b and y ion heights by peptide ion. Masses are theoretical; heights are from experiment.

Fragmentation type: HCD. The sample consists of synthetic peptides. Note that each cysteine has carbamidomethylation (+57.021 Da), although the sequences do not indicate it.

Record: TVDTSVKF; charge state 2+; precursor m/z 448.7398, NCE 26
166.086 5 y1
201.123 31 b2
294.181 10 y2
316.150 5 b3
393.250 2 y3
398.216 1 y7(2+)
480.282 4 y4
581.329 10 y5
696.356 100 y6
795.425 5 y7

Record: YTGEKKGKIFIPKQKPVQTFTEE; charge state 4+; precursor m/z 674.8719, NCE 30
148.060 100 y1
265.118 15 b2
277.103 14 y2
378.151 11 y3
446.748 5 b8(2+)
451.182 5 b4
503.290 13 b9(2+)
525.219 2 y4
576.824 18 b10(2+)
583.014 8 b15(3+)
615.365 2 b16(3+)
633.366 98 b11(2+)
648.387 2 b17(3+)
681.893 5 b12(2+)
691.074 10 b18(3+)
707.372 5 b6
724.756 18 b19(3+)
745.940 4 b13(2+)
773.779 32 b20(3+)
792.449 6 y20(3+)
807.462 41 b21(3+)
809.969 5 b14(2+)
811.456 7 y21(3+)
845.139 27 y22(3+)
850.476 29 b22(3+)
874.017 3 b15(2+)
892.489 2 b8
972.077 3 b17(2+)
1005.573 4 b9
1036.107 4 b18(2+)
1152.641 4 b10
1265.725 13 b11

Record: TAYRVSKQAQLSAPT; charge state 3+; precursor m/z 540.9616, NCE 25
173.092 4 b2
217.118 93 y2
288.155 4 y3
467.759 3 b8(2+)
492.257 4 b4
503.277 1 b9(2+)
567.307 4 b10(2+)
591.325 6 b5
623.849 7 b11(2+)
667.365 11 b12(2+)
678.357 8 b6
702.883 100 b13(2+)
724.896 3 y13(2+)
760.415 4 y14(2+)
806.452 3 b7
1005.548 1 b9

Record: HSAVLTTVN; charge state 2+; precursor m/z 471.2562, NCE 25
133.061 100 y1
225.098 2 b2
232.129 23 y2
296.135 2 b3
305.171 1 b6(2+)
333.177 3 y3
355.695 3 b7(2+)
395.204 11 b4
405.229 1 b8(2+)
434.225 3 y4
508.288 20 b5
609.336 17 b6
710.383 55 b7
809.452 41 b8

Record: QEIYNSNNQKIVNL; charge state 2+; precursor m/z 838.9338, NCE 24
132.102 3 y1
246.145 100 y2
258.108 79 b2
345.213 36 y3
371.193 74 b3
458.297 9 y4
534.256 17 b4
586.392 23 y5
610.289 12 b10(2+)
648.299 12 b5
653.841 6 y11(2+)
666.831 53 b11(2+)
710.383 5 y12(2+)
714.451 9 y6
716.365 36 b12(2+)
735.331 4 b6
773.386 28 b13(2+)
828.494 10 y7
849.374 12 b7
942.537 16 y8
963.417 6 b8
1029.569 32 y9
1091.475 12 b9
1143.612 44 y10
1219.570 9 b10
1306.675 54 y11
1332.654 31 b11
1419.759 24 y12
1431.723 35 b12